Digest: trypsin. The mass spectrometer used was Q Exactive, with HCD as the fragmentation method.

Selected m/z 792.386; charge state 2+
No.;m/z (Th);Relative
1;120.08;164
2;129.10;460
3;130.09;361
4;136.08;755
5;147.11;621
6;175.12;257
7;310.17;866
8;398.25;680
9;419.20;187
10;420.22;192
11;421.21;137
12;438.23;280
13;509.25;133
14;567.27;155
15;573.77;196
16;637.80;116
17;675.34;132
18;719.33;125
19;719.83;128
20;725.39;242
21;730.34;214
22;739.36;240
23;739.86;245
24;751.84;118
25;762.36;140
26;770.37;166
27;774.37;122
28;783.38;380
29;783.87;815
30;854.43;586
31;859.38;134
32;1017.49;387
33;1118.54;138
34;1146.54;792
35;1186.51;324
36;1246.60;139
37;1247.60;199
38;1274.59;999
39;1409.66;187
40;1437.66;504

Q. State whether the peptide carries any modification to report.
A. Negative.

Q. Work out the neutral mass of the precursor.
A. By the relation M = (m/z − 1.00728) × 2, M is 1582.757 Da.

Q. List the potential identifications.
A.
* RAGIPTEEYEQYK: 99%

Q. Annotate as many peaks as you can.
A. 129.10 y1-H2O+, 130.09 y1-NH3+, 136.08 Imm-Y, 147.11 y1+, 310.17 y2+, 398.25 b4+, 420.22 y3-H2O+, 421.21 y3-NH3+, 438.23 y3+, 509.25 b9++, 567.27 y4+, 573.77 b10++, 637.80 b11++, 719.33 b12++, 719.83 b12++ isotope, 725.39 b7+, 730.34 y5+, 783.38 prec-H2O++, 783.87 prec-NH3++, 854.43 b8+, 859.38 y6+, 1017.49 b9+, 1118.54 a10+, 1146.54 b10+, 1186.51 y9+, 1246.60 a11+, 1247.60 a11+ isotope, 1274.59 b11+, 1409.66 y12-H2O+, 1437.66 b12+

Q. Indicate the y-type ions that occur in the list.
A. y1, y2, y3, y4, y5, y6 and y9.

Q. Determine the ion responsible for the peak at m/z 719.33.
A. Ion: b12++. m/z: 719.33. Corresponds to the first 12 residues (RAGIPTEEYEQY), charge 2+.